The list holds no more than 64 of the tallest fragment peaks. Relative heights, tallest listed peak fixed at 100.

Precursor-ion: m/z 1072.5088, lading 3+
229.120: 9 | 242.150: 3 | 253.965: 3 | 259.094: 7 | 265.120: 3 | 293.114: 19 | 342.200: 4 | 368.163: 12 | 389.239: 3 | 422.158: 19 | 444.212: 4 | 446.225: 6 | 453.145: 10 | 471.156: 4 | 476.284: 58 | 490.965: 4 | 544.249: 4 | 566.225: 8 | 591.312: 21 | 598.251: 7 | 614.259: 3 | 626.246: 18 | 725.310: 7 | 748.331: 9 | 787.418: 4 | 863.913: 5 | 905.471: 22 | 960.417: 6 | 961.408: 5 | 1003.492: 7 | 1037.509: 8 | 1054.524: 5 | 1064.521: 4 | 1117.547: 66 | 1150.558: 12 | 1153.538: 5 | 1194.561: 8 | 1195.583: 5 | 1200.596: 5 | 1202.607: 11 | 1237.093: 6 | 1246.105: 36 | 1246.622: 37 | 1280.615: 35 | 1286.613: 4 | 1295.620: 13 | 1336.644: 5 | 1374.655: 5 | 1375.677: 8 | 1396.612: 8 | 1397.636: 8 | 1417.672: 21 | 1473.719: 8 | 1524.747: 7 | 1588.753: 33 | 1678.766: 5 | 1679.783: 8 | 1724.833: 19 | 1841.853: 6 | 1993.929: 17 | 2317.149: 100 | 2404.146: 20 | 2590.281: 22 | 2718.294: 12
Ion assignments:
y(4)	476.28
y(5)	591.31
y(8)	905.47
y(10)	1117.55
y(11)	1280.62
y(12)	1417.67
y(14)	1678.77
y(17)	1993.93
y(20)	2317.15
y(21)	2404.15
y(21)^2+	1202.61
y(22)^2+	1246.11
y(23)	2590.28
b(3)	368.16
b(5)	626.25
b(6)	725.31
y(20)-NH3^2+	1150.56
y(22)-H2O^2+	1237.09
a(5)	598.25
int EV	229.12
int EE	259.09
int YE-CO	265.12
int YE	293.11
int YEE	422.16
y(14) isotope	1679.78
Sequence: GFYEEVSSPLLSEVNFHYPDNTVN[Deamidated]SLTR (highly likely)
Mods: deamidation on N24 | Chemical formula: C144H211N35O49 | Error: -1.5 ppm | Explained intensity: 65% | Bond coverage: 13 of 27 | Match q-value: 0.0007 | Protein match: Inter-alpha-trypsin inhibitor heavy chain H3 (itih3a.1, A0A8M1N625) | Protein positions: 434-461 | Precursor neutral mass: 3214.505 Da | Residues the ladder does not order: G1-Y3, P9-L11, S12-V14, N15-F16, P19-D20, N21-V23, S25-R28

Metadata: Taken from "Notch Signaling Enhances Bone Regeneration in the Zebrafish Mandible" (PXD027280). Material from Danio rerio was analysed. Experimental condition: material: regenerating mandible tissue. Proteins were cut into peptides with trypsin. The experiment used Q Exactive HF as its mass spectrometer. Note that fragments of known charge are reported as if singly charged.